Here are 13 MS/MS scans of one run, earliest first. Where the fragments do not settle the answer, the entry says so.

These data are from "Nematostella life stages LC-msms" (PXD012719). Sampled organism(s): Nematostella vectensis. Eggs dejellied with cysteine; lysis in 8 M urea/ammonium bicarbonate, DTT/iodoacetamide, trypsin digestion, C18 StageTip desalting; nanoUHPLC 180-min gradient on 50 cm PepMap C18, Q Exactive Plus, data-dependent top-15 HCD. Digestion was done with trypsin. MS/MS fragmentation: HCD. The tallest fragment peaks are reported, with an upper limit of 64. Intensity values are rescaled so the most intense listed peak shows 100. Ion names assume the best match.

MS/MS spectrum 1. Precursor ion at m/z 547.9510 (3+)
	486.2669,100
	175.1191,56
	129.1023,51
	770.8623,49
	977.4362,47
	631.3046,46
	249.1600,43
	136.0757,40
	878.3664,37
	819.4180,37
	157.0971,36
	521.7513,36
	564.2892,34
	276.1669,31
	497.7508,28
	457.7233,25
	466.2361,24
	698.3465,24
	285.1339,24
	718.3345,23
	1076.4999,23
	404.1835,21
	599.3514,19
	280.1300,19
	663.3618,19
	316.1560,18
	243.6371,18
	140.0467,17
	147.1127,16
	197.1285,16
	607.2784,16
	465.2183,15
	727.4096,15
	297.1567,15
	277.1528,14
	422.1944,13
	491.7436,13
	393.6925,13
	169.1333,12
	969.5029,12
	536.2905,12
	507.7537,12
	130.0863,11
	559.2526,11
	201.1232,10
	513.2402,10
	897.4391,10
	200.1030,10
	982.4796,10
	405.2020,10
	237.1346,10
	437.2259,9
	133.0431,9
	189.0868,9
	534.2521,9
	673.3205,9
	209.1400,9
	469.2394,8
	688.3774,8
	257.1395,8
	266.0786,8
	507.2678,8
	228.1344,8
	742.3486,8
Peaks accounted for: y_1 +R (175.12), y_4 +PVD (486.27), y_4^2 (243.64), y_5 +I (599.35), y_6 +Q (727.41), y_8 +NQ (969.50), b_2 +HF (285.13), b_3 +H (422.19), b_4 +H (559.25), b_4^2 (280.13), b_6^2 +LN (393.69), b_7^2 +Q (457.72), b_8^2 +Q (521.75), y_4-NH3 (469.24), b_3-H2O (404.18), b_8-NH3^2 (513.24), a_2 (257.14)
Peptide candidates:
1) HFHHLNQQIPVDR isolated at M+1 - very strong, 99%

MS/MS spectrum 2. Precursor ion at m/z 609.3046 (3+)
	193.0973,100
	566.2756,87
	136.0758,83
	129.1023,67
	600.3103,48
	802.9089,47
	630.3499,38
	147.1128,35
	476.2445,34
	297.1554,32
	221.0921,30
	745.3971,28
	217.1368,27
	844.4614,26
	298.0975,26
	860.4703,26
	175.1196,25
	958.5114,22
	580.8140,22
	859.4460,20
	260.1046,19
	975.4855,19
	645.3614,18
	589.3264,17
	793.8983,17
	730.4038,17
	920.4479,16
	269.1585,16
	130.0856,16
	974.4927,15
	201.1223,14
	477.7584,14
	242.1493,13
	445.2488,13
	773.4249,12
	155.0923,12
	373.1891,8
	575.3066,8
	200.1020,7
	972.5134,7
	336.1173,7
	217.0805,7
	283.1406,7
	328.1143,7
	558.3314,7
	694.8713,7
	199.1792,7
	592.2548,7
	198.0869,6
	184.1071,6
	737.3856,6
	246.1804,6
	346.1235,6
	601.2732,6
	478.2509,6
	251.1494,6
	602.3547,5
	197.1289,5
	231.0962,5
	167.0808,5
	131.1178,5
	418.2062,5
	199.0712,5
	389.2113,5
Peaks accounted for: y_1 +K (147.11), y_4 +GGQ (389.21), y_5 +S (476.24), y_6 +I (589.33), y_9 +GTL (860.47), y_12^2 +GDK (580.81), y_13^2 +V (630.35), y_14^2 +E (694.87), y_15^2 +T (745.40), y_16^2 +D (802.91), b_2 +GY (221.09), b_3 +D (336.12), y_1-H2O (129.10), y_1-NH3 (130.09), y_16-H2O^2 (793.90), a_2 (193.10), internal DT-H2O (199.07), internal IS (201.12), internal DT (217.08), internal TE (231.10), internal DTE-H2O (328.11), internal DTE (346.12), Imm-Y (136.08)
Peptide candidates:
1) GYDTEVGDKGTLISGGQK isolated at M+1 - very strong, 99%

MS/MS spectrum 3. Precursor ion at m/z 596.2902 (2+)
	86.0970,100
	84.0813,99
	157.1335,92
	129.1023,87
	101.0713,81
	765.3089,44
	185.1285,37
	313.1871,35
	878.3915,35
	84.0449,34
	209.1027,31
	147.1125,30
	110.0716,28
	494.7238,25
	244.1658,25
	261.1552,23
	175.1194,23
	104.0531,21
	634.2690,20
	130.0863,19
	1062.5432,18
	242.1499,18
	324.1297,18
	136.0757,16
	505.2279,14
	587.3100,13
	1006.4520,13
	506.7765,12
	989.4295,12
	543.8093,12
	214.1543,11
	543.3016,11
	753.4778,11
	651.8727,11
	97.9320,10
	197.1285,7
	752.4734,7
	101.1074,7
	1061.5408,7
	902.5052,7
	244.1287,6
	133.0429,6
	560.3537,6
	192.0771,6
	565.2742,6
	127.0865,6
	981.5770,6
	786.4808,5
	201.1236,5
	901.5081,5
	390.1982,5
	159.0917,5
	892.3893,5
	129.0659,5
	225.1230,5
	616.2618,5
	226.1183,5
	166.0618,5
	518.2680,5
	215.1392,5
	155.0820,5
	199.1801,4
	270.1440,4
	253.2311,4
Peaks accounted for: y_1 +K (147.11), y_2 +N (261.16), y_3 +E (390.20), y_4 +D (505.23), y_5 +E (634.27), y_6 +M (765.31), y_7 +I (878.39), y_8 +Q (1006.45), b_2 +AL (185.13), b_3 +Q (313.19), y_1-H2O (129.10), y_1-NH3 (130.09), y_2-NH3 (244.13), y_5-H2O (616.26), y_8-NH3 (989.43), y_8-H2O^2 (494.72), a_2 (157.13), internal LQ-CO (214.15), internal LQ (242.15), Imm-E-H2O (84.04), Imm-K-NH3 (84.08), Imm-L/I (86.10), Imm-Q (101.07), Imm-K (101.11), Imm-M (104.05)
Peptide candidates:
1) ALQIMEDENK isolated at M+1 - very strong, 99%

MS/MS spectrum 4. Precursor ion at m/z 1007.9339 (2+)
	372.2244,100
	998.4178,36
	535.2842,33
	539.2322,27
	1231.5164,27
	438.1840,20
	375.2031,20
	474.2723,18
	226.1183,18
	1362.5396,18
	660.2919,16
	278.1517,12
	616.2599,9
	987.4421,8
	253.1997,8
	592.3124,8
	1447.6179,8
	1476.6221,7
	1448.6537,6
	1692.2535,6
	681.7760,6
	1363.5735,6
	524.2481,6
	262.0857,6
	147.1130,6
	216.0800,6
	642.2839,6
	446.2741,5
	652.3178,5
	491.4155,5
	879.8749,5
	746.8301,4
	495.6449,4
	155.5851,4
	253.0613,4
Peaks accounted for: y_1 +K (147.11), y_2 +M (278.15), y_3 +C[+57.0215] (438.18), y_4 +T (539.23), y_5 +I (652.32), b_6 (660.29), b_9 +PTE (987.44), b_11 +ED (1231.52), b_11^2 (616.26), b_12 +M (1362.54), b_12^2 (681.78), b_6-H2O (642.28), precursor-H2O^2 (998.42), internal TC[+57.0215] (262.09)
Peptide candidates:
1) ERGSETPTEEDMITC[+57.0215]MK isolated at M+1 - very strong, 99%

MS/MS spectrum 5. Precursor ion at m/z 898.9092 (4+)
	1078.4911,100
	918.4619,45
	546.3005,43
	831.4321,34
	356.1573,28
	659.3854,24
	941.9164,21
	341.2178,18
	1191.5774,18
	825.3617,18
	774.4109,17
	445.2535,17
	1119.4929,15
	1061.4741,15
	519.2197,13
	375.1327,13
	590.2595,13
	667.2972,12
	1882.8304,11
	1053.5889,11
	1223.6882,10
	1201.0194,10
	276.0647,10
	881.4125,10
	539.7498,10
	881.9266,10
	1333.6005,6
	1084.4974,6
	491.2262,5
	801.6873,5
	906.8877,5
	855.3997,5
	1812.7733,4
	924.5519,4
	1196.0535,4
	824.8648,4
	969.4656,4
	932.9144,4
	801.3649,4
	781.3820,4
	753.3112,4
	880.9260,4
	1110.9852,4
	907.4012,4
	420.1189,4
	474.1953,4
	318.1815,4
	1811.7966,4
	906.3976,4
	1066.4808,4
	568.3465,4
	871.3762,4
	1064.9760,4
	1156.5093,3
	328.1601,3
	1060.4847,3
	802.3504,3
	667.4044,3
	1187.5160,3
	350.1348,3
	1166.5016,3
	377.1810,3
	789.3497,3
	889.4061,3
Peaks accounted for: y_4 (445.25), y_5 +T (546.30), y_6 +I (659.39), y_7 +D (774.41), y_8 +G (831.43), y_9 +S (918.46), y_10 +C[+57.0215] (1078.49), y_10^2 (539.75), y_11 +I (1191.58), y_16^2 (855.40), b_2 +C[+57.0215]D (276.06), b_3 +V (375.13), b_14^2 (789.35), b_15^2 +A (824.86), b_16 +Y (1811.80), b_16^2 (906.40), b_17 +A (1882.83), b_17^2 (941.92), b_21^2 (1119.49), b_22^2 +Y (1201.02), y_10-H2O (1060.48), y_10-NH3 (1061.47), y_21-NH3^2 (1084.50), b_17-H2O^2 (932.91), b_21-NH3^2 (1110.99), internal PSGN (356.16), internal AAYA (377.18), internal C[+57.0215]SGD (420.12), internal PSGNY (519.22), b_15^2 M+1 (825.36)
Peptide candidates:
1) C[+57.0215]DVYTDHAKDTTVAAYAPSGNYIC[+57.0215]SGDITGNVR isolated at M+1 - strong, 90%

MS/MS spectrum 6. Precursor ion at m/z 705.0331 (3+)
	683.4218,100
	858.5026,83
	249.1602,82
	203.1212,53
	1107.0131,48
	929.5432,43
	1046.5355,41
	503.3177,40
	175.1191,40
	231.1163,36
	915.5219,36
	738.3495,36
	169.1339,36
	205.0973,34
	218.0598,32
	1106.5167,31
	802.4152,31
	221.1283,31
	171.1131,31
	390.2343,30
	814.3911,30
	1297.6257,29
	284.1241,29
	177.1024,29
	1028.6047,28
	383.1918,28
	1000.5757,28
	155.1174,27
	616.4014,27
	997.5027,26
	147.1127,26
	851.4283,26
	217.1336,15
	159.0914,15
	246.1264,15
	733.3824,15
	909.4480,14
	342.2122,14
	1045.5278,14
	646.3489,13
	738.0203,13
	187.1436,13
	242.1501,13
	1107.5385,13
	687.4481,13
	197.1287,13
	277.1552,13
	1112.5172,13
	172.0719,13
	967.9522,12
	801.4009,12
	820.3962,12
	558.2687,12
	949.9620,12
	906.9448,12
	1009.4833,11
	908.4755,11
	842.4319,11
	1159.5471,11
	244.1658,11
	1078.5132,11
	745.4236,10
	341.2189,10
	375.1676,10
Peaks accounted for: y_1 +K (147.11), y_4 +SGV (390.23), y_5 +L (503.32), y_6 +I (616.40), y_9 +GNA (858.50), y_10 +A (929.54), y_11 +A (1000.58), b_2 +VM (231.12), b_7 (820.40), b_9 +YE (1112.52), a_2 (203.12), internal PYN (375.17)
Peptide candidates:
1) VMKPYNSYEAAGNAILSGVK isolated at M+1 - very strong, 99%

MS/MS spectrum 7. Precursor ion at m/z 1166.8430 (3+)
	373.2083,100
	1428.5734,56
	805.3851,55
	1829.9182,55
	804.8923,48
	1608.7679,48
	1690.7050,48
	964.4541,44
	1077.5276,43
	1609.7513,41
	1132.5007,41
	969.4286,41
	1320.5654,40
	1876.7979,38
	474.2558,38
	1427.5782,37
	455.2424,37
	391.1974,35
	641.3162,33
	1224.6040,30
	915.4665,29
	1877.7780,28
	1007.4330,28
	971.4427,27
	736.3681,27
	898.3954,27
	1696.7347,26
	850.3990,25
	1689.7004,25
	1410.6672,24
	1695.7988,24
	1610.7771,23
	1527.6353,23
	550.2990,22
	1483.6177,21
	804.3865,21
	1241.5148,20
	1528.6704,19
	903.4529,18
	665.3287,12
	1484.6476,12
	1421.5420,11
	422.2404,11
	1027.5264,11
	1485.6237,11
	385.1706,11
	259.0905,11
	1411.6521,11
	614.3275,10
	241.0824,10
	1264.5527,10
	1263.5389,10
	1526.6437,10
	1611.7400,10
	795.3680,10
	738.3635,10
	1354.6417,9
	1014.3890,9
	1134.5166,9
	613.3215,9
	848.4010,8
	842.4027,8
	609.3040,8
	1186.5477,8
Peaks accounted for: y_3 +PEK (373.21), y_4 +T (474.26), y_6 +TY (738.36), y_7 +C[+57.0215] (898.40), y_8 +A (969.43), y_9 +Y (1132.50), y_10 +M (1263.54), y_11 +G (1320.57), y_12 +Y (1483.62), b_17^2 (1007.43), b_21^2 (1264.55), y_28-NH3^2 (1690.71), b_9-NH3 (964.45), b_14-H2O (1608.77), b_14-NH3 (1609.75), b_14-H2O^2 (804.89), b_14-NH3^2 (805.39), internal EE-H2O (241.08), internal EE (259.09)
Peptide candidates:
1) VVDDLN[+0.9840]QPVKC[+57.0215]DIEEEEYGMYAC[+57.0215]TYTPEK isolated at M+2 - moderate, 70%
2) VVDDLNQ[+0.9840]PVKC[+57.0215]DIEEEEYGMYAC[+57.0215]TYTPEK isolated at M+2 - very weak, 10%
3) VVDDLNQPVKC[+57.0215]DIEEEEYGMYAC[+57.0215]TYTPEK isolated at M+3 - very weak, 5%

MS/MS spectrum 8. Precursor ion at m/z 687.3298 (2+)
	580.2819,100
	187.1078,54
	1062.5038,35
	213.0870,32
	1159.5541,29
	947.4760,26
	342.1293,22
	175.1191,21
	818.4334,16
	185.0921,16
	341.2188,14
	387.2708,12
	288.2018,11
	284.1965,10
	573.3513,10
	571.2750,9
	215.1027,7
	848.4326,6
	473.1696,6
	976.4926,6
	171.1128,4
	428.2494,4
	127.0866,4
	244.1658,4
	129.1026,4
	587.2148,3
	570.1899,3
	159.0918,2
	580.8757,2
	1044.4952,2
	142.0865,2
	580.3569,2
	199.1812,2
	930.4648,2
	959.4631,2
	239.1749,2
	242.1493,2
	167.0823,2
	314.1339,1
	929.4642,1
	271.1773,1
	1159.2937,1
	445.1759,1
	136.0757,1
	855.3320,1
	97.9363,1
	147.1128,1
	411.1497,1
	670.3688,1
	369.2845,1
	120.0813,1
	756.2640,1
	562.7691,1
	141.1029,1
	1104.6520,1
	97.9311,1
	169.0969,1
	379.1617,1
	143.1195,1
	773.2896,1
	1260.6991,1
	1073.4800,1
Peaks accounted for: y_1 +R (175.12), y_2 +I (288.20), y_3 +V (387.27), y_4 +W (573.35), y_6 +MN (818.43), y_7 +E (947.48), y_8 +D (1062.50), y_9 +P (1159.55), y_9^2 (580.28), b_2 +DV (215.10), y_2-NH3 (271.18), y_5-NH3 (670.37), y_7-H2O (929.46), y_8-H2O (1044.50), y_9-H2O^2 (571.28), a_2 (187.11), internal PD-CO (185.09), internal PD (213.09), internal PDE (342.13), internal PDEM (473.17), internal PDEMN (587.21), internal PDEMNW (773.29), Imm-W (159.09), y_7-H2O M+1 (930.46)
Peptide candidates:
1) DVPDEMNWVIR - very strong, 99%
Termini: one end was not made by the enzyme

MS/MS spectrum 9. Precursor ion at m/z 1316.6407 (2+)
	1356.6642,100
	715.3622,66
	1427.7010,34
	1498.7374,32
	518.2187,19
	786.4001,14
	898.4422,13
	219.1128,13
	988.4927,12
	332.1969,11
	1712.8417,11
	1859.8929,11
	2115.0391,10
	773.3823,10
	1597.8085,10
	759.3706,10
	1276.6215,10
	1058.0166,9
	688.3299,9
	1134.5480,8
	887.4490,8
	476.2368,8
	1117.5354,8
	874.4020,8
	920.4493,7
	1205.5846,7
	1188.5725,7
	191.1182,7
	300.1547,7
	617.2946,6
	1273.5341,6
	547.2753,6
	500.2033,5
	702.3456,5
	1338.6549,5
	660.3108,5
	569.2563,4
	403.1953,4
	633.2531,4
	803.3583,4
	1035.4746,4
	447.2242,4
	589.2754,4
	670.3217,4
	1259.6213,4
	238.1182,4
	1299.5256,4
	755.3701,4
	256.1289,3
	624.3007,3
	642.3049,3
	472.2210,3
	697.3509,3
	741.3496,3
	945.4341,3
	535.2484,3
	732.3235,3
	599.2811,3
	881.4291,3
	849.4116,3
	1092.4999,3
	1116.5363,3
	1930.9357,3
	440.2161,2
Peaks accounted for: none
Peptide candidates: none found

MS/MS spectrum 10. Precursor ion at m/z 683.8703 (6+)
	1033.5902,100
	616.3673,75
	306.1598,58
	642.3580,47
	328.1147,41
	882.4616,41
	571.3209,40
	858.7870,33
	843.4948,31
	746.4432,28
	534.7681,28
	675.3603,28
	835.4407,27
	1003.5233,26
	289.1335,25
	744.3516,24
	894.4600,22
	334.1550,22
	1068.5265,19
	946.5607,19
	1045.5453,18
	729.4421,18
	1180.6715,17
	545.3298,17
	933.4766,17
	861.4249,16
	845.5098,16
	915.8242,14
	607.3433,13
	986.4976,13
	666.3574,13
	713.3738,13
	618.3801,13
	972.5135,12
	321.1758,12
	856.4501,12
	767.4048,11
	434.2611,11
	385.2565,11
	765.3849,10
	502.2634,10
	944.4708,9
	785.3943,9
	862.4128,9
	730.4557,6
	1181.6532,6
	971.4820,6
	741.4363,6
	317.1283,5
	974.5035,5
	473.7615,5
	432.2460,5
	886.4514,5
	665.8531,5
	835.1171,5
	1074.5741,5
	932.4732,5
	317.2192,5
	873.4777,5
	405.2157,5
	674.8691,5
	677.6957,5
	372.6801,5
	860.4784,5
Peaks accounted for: y_3 +LPR (385.26), y_5 +GE (571.32), y_6 +A (642.36), y_7 +V (741.44), y_8 +D (856.45), y_9 +D (971.48), y_10 +P (1068.53), y_10^2 (534.77), b_6 (713.37), b_14^2 (767.40), b_16^2 +LV (873.48), b_23^3 (835.12), b_24^3 +A (858.79), b_25^3 +A (882.46), internal PDD (328.11)
Peptide candidates:
1) YKGHQVPPAELEALLVSHPHIADAAVIGIPDDVAGELPR isolated at M+3 - strong, 90%

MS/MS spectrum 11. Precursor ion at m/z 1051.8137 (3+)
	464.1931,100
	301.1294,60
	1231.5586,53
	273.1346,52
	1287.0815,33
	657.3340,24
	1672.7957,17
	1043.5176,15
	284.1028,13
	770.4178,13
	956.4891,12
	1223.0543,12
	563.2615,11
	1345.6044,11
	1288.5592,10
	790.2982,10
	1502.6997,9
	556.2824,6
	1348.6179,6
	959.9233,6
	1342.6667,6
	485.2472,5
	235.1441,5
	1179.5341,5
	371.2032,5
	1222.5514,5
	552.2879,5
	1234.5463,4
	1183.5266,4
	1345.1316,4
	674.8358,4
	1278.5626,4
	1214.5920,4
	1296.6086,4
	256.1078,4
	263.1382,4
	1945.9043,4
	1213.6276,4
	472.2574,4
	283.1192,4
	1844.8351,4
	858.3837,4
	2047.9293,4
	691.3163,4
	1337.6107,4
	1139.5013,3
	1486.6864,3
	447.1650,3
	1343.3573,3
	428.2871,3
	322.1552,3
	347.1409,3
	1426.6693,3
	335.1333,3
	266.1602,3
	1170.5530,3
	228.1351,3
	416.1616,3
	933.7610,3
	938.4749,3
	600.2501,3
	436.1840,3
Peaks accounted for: y_3 +HKS (371.20), y_4 +N (485.25), y_5 +A (556.28), y_6 +T (657.33), y_7 +L (770.42), y_8 +W (956.49), y_9 +S (1043.52), y_11 +GL (1213.63), y_12 +E (1342.67), y_13 +C[+57.0215] (1502.70), y_15 +GL (1672.80), y_17 +GD (1844.84), y_18 +T (1945.90), y_21^2 +C[+57.0215]AT (1139.50), y_23^2 +PS (1231.56), y_25^2 +VQ (1345.13), y_26^2 +Y (1426.67), b_2 +NW (301.13), b_3 +Y (464.19), b_4 +V (563.26), b_5 +Q (691.32), y_8-H2O (938.47), y_23-H2O^2 (1222.55), y_23-NH3^2 (1223.05), y_24-NH3^2 (1287.08), b_2-H2O (283.12), b_2-NH3 (284.10), b_3-NH3 (447.17), b_7-NH3 (858.38), a_2 (273.13), internal VQ (228.14), internal YV-CO (235.14), internal YV (263.14), internal HK (266.16), internal PSC[+57.0215]A (416.16), internal WLTA (472.26)
Peptide candidates:
1) NWYVQPSC[+57.0215]ATTGDGLC[+57.0215]EGLSWLTANHKS isolated at M+1 - very strong, 99%

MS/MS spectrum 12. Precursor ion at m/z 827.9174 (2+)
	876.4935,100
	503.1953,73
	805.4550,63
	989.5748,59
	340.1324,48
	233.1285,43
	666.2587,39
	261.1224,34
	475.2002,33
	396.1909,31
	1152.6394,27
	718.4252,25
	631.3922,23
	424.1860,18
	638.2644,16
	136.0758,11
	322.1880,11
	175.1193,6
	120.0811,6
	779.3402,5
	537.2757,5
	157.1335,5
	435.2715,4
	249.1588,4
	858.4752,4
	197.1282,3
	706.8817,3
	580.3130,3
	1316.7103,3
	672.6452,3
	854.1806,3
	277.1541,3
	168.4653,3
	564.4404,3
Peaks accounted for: y_1 +R (175.12), y_2 +F (322.19), y_3 +L (435.27), y_5 +PV (631.39), y_6 +S (718.43), y_7 +S (805.46), y_8 +A (876.49), y_9 +L (989.57), y_10 +Y (1152.64), y_12^2 +PY (706.88), b_3 +C[+39.9949]VP (340.13), b_4 +Y (503.20), b_5 +Y (666.26), b_6 +L (779.34), y_8-H2O (858.48), a_4 (475.20), a_5 (638.26), internal VP (197.13), internal PY-CO (233.13), internal YL-CO (249.16), internal PY (261.12), internal YL (277.15), internal PYY (424.19), Imm-F (120.08), Imm-Y (136.08)
Peptide candidates:
1) C[+39.9949]VPYYLASSPVLFR - moderate, 75%
2) something unlisted - very weak, 25%

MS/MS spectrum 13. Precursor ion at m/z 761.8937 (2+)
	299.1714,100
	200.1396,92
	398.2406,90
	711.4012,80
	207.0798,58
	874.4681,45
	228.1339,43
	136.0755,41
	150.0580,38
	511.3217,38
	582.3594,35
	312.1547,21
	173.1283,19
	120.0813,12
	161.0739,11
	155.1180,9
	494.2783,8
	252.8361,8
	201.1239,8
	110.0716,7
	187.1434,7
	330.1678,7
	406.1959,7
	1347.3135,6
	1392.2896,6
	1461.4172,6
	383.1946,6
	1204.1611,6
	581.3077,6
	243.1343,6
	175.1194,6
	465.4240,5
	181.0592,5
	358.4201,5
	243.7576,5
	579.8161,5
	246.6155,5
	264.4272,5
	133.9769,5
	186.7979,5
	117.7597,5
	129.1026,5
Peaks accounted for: y_1 +M (150.06), y_2 +G (207.08), b_2 +[+57.0215]-AV (228.13), b_3 +A (299.17), b_4 +V (398.24), b_5 +I (511.32), b_6 +A (582.36), b_7 +E (711.40), b_8 +Y (874.47), a_2 (200.14), internal SL-CO (173.13), internal SL (201.12), internal LE (243.13), internal LES-H2O (312.15), internal LES (330.17), internal EYL (406.20), Imm-Y (136.08)
Peptide candidates:
1) [+57.0215]-AVAVIAEYLESLGM - moderate, 75%
2) something unlisted - very weak, 25%